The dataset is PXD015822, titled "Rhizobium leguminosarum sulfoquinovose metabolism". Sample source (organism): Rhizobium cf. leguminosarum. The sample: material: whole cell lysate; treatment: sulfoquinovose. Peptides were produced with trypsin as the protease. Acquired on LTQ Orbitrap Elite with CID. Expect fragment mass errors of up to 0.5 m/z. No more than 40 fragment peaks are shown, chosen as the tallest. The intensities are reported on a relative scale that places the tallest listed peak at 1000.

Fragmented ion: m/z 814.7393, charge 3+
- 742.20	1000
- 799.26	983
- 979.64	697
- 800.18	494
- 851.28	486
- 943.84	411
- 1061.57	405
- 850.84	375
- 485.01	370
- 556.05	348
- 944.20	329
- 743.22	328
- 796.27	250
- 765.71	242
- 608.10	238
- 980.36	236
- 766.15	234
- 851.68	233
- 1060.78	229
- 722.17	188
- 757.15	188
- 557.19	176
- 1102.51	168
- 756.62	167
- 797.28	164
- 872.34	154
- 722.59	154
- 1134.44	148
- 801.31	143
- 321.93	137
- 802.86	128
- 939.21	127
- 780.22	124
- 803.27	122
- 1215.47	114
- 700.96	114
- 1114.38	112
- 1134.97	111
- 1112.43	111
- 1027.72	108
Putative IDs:
1. AVDLRPDDGYIIDSLGWAYFR, very strong, 99%
Mods: none
Calculated monoisotopic mass: 2441.2016 Da
Cleavages seen: 12 of 20
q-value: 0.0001
Precursor neutral mass: 2441.196 Da
Order taken from the database: A1-G9
Matched peaks: y_5 = 742.20, y_6 = 799.26, b_18++ = 979.64, y_6 isotope = 800.18, b_16++ = 851.28, b_17++ = 943.84, y_3 = 485.01, y_4 = 556.05, y_5 isotope = 743.22, b_14++ = 765.71, b_11++ = 608.10, b_19++ = 1060.78, b_13++ = 722.17, b_10 = 1102.51, b_20++ = 1134.44, y_2 = 321.93, b_9 = 939.21, b_11 = 1215.47, y_9 = 1114.38